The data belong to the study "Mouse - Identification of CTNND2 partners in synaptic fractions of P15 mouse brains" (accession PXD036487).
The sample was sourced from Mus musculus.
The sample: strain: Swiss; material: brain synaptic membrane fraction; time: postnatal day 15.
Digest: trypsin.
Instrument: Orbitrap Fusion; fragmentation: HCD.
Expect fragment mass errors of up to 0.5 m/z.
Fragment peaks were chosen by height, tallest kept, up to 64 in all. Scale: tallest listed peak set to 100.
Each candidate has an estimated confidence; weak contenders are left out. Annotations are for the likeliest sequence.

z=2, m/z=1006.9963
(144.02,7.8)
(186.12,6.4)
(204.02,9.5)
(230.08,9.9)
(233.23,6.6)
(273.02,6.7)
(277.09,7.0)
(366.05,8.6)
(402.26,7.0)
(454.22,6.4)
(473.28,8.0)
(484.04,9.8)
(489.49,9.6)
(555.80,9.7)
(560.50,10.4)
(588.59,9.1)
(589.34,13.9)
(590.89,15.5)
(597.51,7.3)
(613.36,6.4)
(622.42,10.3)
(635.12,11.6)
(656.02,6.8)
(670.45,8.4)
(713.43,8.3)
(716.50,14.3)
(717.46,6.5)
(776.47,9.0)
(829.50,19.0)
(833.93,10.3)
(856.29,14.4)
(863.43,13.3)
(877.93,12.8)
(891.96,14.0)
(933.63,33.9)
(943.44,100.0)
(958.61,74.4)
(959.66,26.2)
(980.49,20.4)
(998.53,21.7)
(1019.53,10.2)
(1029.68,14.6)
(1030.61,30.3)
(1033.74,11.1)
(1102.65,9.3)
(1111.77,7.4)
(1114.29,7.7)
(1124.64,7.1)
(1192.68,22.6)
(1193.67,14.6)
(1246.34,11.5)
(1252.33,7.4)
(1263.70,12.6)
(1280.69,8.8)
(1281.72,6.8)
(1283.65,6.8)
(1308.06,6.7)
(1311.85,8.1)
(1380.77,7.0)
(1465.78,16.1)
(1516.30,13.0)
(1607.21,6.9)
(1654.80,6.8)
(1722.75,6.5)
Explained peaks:
m/z 489.49: y4
m/z 716.50: y6 +QV
m/z 829.50: y7 +I
m/z 1029.68: y9 +TV
m/z 1192.68: y10 +Y
m/z 1263.70: y11 +A
m/z 1465.78: y13 +SD
m/z 856.29: y16^2 +GST
m/z 204.02: a3
m/z 717.46: y6 M+1
m/z 1193.67: y10 M+1
Candidate: SSGAGSTSDAYTVIQVGREK
Posterior probability: 0.99
Modified residues: none | Mass error: -1.5 ppm | Intensity explained: 18% | Bond coverage: 8 of 19 | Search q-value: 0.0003 | Source protein: Rab11 family-interacting protein 5 (Rab11fip5, Q8R361) | Order not shown by the fragments: S1-A4, G5-T7, S8-D9, T12-V13, Q15-V16, G17-K20